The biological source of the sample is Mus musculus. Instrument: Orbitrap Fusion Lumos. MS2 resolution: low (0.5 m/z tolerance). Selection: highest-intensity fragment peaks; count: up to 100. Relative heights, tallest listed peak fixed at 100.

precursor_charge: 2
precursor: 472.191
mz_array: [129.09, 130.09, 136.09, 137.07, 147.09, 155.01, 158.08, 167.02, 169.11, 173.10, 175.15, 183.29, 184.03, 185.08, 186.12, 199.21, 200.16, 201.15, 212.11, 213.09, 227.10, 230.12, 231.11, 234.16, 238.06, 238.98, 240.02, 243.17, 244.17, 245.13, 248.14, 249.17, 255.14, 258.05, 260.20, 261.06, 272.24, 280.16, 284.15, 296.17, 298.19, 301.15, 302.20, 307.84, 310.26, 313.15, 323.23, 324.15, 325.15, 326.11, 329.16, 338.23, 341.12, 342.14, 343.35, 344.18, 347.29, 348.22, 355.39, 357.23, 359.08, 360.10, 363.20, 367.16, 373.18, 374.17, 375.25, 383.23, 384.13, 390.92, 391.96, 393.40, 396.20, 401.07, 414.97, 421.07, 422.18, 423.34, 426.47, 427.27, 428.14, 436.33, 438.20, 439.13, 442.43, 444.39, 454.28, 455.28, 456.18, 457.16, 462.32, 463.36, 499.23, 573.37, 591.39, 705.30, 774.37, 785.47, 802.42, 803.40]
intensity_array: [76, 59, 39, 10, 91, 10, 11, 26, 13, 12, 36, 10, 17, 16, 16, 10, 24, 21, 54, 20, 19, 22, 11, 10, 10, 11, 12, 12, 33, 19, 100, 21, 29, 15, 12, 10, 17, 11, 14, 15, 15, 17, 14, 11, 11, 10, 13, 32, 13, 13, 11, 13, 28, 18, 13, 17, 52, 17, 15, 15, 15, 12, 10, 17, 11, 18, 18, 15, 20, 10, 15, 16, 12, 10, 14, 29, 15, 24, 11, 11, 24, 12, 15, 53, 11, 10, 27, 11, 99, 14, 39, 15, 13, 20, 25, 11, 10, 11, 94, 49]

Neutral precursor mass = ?
Multiplying (m/z − 1.00728) by 2 gives a neutral mass of 942.367 Da.

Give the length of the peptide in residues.
Number of residues: 8.

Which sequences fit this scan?
AS(+79.97)NEDVTK [0.99]

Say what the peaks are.
129.09 → y1-H2O+
147.09 → y1+
248.14 → y2+
255.14 → b3-H3PO4+
347.29 → y3+
462.32 → y4+
499.23 → b5-H3PO4+
591.39 → y5+
705.30 → y6+
774.37 → y7-H3PO4+